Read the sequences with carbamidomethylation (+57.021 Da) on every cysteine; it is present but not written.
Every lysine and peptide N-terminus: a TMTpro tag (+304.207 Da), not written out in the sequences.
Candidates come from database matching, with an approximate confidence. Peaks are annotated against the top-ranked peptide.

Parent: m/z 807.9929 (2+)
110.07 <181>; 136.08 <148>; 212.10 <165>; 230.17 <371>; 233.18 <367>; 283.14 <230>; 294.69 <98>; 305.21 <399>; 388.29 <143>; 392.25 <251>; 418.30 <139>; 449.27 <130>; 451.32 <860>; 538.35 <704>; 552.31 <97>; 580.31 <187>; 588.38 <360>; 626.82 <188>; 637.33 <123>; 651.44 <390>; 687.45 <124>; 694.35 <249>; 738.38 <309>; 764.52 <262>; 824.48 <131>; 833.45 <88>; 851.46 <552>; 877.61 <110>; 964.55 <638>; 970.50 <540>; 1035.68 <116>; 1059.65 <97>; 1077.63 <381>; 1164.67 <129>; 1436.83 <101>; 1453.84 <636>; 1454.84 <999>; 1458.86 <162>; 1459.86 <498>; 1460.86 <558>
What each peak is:
451.32	y1 +K
538.35	y2 +S
651.44	y3 +I
764.52	y4 +L
877.61	y5 +L
1035.68	y7 +GT
392.25	b1 +S
449.27	b2 +G
580.31	b3 +M
637.33	b4 +G
738.38	b5 +T
851.46	b6 +L
964.55	b7 +L
1077.63	b8 +I
1164.67	b9 +S
833.45	b6-18
552.31	a3
305.21	whole tag
Shortlist:
- SGMGTLLISK - tentative
- SGMGTLLLSK - tentative
Leucine and isoleucine cannot be told apart here.
Observed mass: 1613.971 Da

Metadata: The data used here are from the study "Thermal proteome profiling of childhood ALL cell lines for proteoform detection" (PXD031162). Source species: Homo sapiens. Conditions of this sample: material: cells; health: childhood B cell precursor acute lymphoblastic leukemia; extract: soluble protein after heat treatment; fraction: 57. Protease: trypsin. Fragmentation by HCD; spectra measured on Q Exactive HF.